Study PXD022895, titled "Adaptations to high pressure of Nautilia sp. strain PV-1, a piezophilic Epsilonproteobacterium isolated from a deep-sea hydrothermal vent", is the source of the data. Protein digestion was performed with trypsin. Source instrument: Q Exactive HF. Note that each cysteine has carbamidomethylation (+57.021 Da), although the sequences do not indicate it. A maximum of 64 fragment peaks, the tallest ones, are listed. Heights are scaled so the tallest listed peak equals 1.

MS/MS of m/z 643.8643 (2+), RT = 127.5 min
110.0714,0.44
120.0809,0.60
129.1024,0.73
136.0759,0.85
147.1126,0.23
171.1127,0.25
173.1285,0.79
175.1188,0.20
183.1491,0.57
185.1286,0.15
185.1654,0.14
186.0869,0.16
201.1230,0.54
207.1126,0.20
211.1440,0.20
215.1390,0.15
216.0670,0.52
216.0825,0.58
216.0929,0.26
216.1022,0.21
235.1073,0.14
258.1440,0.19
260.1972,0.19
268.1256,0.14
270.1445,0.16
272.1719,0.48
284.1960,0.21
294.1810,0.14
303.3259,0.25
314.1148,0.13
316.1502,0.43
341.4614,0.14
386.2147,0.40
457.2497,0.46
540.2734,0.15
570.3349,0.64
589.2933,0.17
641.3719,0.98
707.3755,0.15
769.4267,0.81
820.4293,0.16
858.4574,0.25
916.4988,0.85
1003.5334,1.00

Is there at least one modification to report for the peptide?
No, there is none to report.

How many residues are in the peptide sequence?
Residues: 12.

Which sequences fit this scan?
LGLSFQALANPR
Confidence in the match: 0.99

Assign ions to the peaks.
1003.5334 = y9, 641.3719 = y6, 916.4988 = y8, 769.4267 = y7, 173.1285 = int. LS-CO, 570.3349 = y5, 120.0809 = F immonium, 201.1230 = int. LS, 272.1719 = y2, 457.2497 = y4, 386.2147 = y3, 171.1127 = b2, 284.1960 = b3, 175.1188 = y1, 207.1126 = int. SF-CO, 258.1440 = int. GLS, 186.0869 = int. AN, 185.1286 = int. AL, 235.1073 = int. SF

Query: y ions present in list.
y1, y2, y3, y4, y5, y6, y7, y8 and y9.

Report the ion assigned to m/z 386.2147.
Peak at m/z 386.2147, assigned y3: the last 3 residues (NPR), charge 1+.

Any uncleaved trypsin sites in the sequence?
There are none.